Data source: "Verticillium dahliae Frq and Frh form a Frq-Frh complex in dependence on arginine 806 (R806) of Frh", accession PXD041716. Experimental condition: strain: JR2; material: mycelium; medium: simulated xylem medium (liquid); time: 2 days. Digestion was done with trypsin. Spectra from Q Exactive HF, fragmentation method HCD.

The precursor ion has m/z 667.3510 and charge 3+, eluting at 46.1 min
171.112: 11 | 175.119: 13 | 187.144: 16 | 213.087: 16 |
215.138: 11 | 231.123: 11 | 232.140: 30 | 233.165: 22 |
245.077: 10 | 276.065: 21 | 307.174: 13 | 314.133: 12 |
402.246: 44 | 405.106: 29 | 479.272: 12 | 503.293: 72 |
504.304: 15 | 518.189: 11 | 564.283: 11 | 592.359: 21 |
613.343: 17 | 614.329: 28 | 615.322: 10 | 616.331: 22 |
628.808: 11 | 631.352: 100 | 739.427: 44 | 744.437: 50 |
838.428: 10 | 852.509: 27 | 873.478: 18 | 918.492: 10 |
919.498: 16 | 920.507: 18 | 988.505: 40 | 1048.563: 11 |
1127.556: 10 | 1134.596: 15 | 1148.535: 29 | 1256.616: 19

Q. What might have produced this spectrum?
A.
1) KHNVLFIC[+57.0215]DEIQTGIGR: near certain, 99%

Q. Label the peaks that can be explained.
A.
- internal GI, 171.112
- y1+, 175.119
- y2+, 232.140
- internal DE, 245.077
- internal C[+57.0215]D, 276.065
- y6-H2O++, 307.174
- y4+, 402.246
- internal C[+57.0215]DE, 405.106
- b4+, 479.272
- y5+, 503.293
- internal IC[+57.0215]DE, 518.189
- b9++, 564.283
- b5+, 592.359
- y6-H2O+, 613.343
- y6-NH3+, 614.329
- b10++, 628.808
- y6+, 631.352
- b6+, 739.427
- y7+, 744.437
- b7+, 852.509
- y8+, 873.478
- y9+, 988.505
- b9+, 1127.556
- y10+, 1148.535
- b10+, 1256.616

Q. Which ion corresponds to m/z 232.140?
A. At m/z 232.140 the ion is y2+, which denotes the last 2 residues (GR), charge 1+.

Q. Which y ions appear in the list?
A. y1, y2, y4, y5, y6, y7, y8, y9 and y10.

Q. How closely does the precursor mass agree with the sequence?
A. The error is +0.1 ppm, given a calculated m/z of 667.3509.